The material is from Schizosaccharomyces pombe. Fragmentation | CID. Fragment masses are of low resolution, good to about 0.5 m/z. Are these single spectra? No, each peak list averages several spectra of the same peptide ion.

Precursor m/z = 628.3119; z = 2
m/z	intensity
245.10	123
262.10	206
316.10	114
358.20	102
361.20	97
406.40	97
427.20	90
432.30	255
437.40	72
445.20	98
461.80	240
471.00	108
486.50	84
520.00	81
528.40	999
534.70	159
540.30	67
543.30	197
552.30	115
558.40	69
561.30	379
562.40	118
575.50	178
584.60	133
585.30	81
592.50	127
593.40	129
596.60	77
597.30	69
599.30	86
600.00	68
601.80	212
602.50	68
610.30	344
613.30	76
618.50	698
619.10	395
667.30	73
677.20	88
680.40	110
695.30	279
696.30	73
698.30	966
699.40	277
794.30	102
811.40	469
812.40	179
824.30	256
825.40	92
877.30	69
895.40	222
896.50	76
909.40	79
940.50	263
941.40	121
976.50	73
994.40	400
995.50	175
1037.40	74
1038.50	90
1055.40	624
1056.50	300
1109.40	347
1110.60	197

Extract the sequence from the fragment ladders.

For the precursor at m/z 628.3119 in charge state 2+, the neutral mass is 1254.609 Da.

y ladder (C-terminus first), start = water + proton (19.018):
y2 262.10: +243.08 = maybe D + K/Q, or E + N, or G + W, or R + S; order not shown
y3 361.20: +99.10 = V
y4 432.30: +71.10 = A
y5 561.30: +129.00 = E
y6 698.30: +137.00 = H
y7 811.40: +113.10 = L/I
y8 940.50: +129.10 = E
y9 1055.40: +114.90 = D
Delta mass, final y ion to intact peptide (MH+): 200.22 = maybe A + E, or C + P, or L/I + S, or T + V; order not shown

From a start of one proton (1.007), the b ions read from the N-terminal end:
b 316.10: +315.09 = maybe E + W; order not shown
b 445.20: +129.10 = E
b 558.40: +113.20 = L/I
b 695.30: +136.90 = H
b 824.30: +129.00 = E
b 895.40: +71.10 = A
b 994.40: +99.00 = V
b 1109.40: +115.00 = D
From the last b ion up to MH+ less water: 128.21 = K/Q

Together the steps give (200.22 Da)DELHEAVD(K/Q), with each open stretch written as its mass. Any L could be I.

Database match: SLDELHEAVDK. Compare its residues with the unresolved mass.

SL weighs 200.116, for the gap of 200.22.
Its calculated mass is 1254.609 Da, and the precursor gives 1254.609.

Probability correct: 99%
Ion assignments: 245.10 [y2-NH3+]; 262.10 [y2+]; 316.10 [b3+]; 361.20 [y3+]; 406.40 [y7++]; 427.20 [b4-H2O+]; 432.30 [y4+]; 445.20 [b4+]; 471.00 [y8++]; 528.40 [y9++]; 540.30 [b5-H2O+]; 558.40 [b5+]; 561.30 [y5+]; 562.40 [y5+ isotope]; 619.10 [prec-H2O++]; 667.30 [a6+]; 677.20 [b6-H2O+]; 695.30 [b6+]; 696.30 [b6+ isotope]; 698.30 [y6+]; 699.40 [y6+ isotope]; 811.40 [y7+]; 812.40 [y7+ isotope]; 824.30 [b7+]; 825.40 [b7+ isotope]; 877.30 [b8-H2O+]; 895.40 [b8+]; 896.50 [b8+ isotope]; 940.50 [y8+]; 941.40 [y8+ isotope]; 976.50 [b9-H2O+]; 994.40 [b9+]; 995.50 [b9+ isotope]; 1037.40 [y9-H2O+]; 1055.40 [y9+]; 1056.50 [y9+ isotope]; 1109.40 [b10+]; 1110.60 [b10+ isotope]